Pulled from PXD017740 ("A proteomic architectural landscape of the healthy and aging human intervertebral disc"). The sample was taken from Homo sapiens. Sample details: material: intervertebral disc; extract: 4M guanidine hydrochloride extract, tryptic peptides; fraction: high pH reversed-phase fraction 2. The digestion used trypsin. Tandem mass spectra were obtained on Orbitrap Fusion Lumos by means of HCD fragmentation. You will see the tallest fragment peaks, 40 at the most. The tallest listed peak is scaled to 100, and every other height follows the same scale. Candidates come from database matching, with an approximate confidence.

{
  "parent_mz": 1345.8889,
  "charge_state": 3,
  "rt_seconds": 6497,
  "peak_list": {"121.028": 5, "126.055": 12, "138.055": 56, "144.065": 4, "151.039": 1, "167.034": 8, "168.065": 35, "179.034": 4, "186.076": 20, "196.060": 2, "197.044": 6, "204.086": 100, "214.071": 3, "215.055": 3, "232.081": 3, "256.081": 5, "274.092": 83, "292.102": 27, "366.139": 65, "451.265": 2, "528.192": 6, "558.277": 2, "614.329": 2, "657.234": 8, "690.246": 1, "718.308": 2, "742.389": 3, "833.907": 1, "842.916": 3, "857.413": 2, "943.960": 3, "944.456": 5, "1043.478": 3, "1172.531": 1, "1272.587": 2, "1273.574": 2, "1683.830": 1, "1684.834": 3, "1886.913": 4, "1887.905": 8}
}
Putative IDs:
#1 LANLTQGEDQYYLR plus an N-glycan near 2352 Da; its composition is open: fairly high
Observed mass: 4034.645 Da
Explained peaks: ox HexNAc fragment = 138.06, ox HexNAc fragment = 144.07, ox HexNAc-2H2O = 168.07, ox HexNAc-H2O = 186.08, ox HexNAc = 204.09, ox NeuAc-H2O = 274.09, ox NeuAc = 292.10, ox HexHexNAc = 366.14, y3 = 451.27, ox Hex2HexNAc = 528.19, y4 = 614.33, ox HexHexNAcNeuAc = 657.23, y5 = 742.39, y6 = 857.41, Y1^2 = 943.96, Y1^2 isotope = 944.46, y8 = 1043.48, y10 = 1272.59, Y0 = 1683.83, Y0 isotope = 1684.83, Y1 = 1886.91, Y1 isotope = 1887.91